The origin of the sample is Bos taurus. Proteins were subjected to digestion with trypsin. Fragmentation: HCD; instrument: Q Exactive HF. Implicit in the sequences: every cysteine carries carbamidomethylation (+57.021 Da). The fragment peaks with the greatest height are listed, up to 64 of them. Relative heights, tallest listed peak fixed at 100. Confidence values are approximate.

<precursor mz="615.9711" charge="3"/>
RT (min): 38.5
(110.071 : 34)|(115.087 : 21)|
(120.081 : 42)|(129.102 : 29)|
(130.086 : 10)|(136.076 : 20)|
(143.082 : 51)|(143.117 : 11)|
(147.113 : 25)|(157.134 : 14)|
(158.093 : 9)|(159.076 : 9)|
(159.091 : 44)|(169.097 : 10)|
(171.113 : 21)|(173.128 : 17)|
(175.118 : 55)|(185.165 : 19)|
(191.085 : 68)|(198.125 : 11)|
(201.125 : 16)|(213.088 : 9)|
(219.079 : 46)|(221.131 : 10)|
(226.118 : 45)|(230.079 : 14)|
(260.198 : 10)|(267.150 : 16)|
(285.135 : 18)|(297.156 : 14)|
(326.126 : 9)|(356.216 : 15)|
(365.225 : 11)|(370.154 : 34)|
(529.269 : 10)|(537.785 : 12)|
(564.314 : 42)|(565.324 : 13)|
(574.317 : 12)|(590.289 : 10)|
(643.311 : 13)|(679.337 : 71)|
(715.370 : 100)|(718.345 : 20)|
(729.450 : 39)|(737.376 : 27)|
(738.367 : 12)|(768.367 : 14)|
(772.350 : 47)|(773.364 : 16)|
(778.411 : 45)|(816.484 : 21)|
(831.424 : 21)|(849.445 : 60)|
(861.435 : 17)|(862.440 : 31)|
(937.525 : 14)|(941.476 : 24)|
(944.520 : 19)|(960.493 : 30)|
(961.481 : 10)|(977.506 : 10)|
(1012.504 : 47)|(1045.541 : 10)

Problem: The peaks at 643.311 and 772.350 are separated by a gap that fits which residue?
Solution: The gap equals 129.039 and corresponds to glutamate (E), which has a residue mass of 129.043.

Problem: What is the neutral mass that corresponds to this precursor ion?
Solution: 1844.891 Da, the result of (m/z minus 1.00728) times 3.

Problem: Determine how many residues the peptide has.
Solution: 15 residues in total.

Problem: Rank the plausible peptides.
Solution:
1. KYYSTEPQAVDFLER [secure]

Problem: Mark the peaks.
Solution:
  175.118 y1
  564.314 y4
  679.337 y5
  778.411 y6
  849.445 y7
  977.506 y8
  537.785 y9++
  643.311 b5
  772.350 b6
  158.093 y1-NH3
  831.424 y7-H2O
  960.493 y8-NH3
  529.269 y9-NH3++
  297.156 internal PQA
  120.081 imm(F)
  136.076 imm(Y)

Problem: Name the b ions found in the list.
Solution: b5 and b6.

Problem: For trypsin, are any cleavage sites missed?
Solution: Missed after K1; count 1.

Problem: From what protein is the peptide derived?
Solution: Uncharacterized protein (LOC281376, F1MG91), residues 148 to 162.

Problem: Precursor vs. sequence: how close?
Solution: The mass error is -1.6 ppm, as the calculated m/z is 615.9721.